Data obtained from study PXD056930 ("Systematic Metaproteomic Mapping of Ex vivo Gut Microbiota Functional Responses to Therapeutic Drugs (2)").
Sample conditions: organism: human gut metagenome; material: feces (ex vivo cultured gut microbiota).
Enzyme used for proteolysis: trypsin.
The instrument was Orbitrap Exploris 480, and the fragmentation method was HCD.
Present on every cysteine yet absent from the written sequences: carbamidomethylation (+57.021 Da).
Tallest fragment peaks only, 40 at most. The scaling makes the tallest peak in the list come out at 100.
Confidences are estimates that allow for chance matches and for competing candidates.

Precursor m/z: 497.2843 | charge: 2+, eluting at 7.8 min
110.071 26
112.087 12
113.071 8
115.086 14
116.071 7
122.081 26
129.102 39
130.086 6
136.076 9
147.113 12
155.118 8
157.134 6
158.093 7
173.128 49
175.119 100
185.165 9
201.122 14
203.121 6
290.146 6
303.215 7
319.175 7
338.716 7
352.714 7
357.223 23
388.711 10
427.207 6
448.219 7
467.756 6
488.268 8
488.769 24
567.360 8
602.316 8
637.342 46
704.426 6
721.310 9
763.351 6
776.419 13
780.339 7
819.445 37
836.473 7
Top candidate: SIRPLHDR
ID confidence: 98%
Other possibilities: none
Share of listed intensity explained: 64%
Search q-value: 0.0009
Stretches of unproven order: S1-I2, P4-L5
Annotated peaks:
110.071,H immonium
112.087,R-NH3 immonium
158.093,y1-NH3+
173.128,a2+
175.119,y1+
201.122,b2+
290.146,y2+
319.175,y5++
352.714,b6++
357.223,b3+
388.711,y6-NH3++
427.207,y3+
488.769,precursor-NH3++
567.360,b5+
637.342,y5+
704.426,b6+
776.419,y6-NH3+
819.445,b7+